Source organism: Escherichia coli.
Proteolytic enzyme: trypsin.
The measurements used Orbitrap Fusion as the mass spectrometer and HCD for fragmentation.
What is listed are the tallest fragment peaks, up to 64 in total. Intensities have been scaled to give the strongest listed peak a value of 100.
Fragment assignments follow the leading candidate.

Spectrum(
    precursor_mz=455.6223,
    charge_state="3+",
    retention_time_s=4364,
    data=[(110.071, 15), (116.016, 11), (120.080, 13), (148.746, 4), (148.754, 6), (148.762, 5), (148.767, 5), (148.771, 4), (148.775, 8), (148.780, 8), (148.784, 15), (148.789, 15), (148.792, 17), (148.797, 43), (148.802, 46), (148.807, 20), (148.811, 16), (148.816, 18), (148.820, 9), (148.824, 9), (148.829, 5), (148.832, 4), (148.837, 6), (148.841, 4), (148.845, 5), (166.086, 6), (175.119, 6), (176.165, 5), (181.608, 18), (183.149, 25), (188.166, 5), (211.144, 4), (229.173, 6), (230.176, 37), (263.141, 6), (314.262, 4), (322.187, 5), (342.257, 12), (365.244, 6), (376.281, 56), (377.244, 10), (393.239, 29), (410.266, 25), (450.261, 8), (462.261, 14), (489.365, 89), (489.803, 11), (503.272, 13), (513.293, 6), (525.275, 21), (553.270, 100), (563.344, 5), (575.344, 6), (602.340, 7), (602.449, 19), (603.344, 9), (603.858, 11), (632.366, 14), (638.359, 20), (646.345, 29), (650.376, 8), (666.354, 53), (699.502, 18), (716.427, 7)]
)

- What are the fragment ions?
  365.244 = a1 | 376.281 = y1 | 393.239 = b1 | 489.365 = y2 | 525.275 = a2 | 553.270 = b2 | 602.449 = y3 | 638.359 = a3 | 666.354 = b3 | 699.502 = y4

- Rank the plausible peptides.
  (+229.16)-YC(+57.02)LPILK(+229.16) - 0.99

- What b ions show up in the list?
  b1, b2 and b3.